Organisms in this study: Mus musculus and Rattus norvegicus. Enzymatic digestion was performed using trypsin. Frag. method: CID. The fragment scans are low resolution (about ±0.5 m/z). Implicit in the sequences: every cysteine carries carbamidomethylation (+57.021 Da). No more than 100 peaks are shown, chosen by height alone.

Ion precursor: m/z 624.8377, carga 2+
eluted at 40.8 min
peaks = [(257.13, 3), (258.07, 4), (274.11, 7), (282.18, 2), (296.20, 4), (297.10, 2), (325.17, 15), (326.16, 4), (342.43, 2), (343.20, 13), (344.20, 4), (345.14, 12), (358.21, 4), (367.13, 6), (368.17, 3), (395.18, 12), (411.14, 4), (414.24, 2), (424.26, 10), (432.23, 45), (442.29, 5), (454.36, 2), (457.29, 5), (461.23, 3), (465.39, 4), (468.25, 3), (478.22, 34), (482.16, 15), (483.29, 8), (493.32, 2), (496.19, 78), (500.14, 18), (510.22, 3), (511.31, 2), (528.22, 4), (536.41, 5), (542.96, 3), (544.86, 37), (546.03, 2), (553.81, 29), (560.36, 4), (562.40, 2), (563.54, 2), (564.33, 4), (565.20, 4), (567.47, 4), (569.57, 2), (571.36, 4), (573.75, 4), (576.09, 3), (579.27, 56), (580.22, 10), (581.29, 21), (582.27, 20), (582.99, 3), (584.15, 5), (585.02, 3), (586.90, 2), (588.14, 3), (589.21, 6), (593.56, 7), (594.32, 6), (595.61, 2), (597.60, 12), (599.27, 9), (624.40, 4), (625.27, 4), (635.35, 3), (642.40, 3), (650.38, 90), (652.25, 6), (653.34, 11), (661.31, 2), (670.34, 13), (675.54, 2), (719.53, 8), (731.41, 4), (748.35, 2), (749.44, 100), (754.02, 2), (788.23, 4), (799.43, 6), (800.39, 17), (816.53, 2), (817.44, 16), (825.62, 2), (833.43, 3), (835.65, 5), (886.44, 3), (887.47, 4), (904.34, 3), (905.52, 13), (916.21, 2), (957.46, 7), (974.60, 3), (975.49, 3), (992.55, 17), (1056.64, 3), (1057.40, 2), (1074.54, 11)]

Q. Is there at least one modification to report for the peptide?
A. Yes, it is modified: formylation on K5.

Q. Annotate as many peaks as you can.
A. 274.11 = y2, 345.14 = y3, 414.24 = y4-H2O, 432.23 = y4, 482.16 = b5-H2O, 500.14 = b5, 544.86 = y10-H2O++, 553.81 = y10++, 579.27 = y5, 580.22 = y5 M+1, 581.29 = b6-H2O, 599.27 = b6, 650.38 = y6, 653.34 = b7-NH3, 670.34 = b7, 731.41 = y7-H2O, 749.44 = y7, 799.43 = b8-H2O, 800.39 = b8-NH3, 817.44 = b8, 886.44 = b9-H2O, 905.52 = y8, 957.46 = b10-H2O, 974.60 = y9-H2O, 992.55 = y9, 1074.54 = b11

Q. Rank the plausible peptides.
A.
1) AANSK[Formyl]VAFSAVR (confidence 90%)

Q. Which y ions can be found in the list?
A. y2, y3, y4, y5, y6, y7, y8, y9 and y10.

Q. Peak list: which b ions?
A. b5, b6, b7, b8 and b11.

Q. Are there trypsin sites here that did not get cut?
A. Missed cleavages: none.

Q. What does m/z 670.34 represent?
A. What appears at m/z 670.34 is b7, namely the first 7 residues (AANSKVA), charge 1+.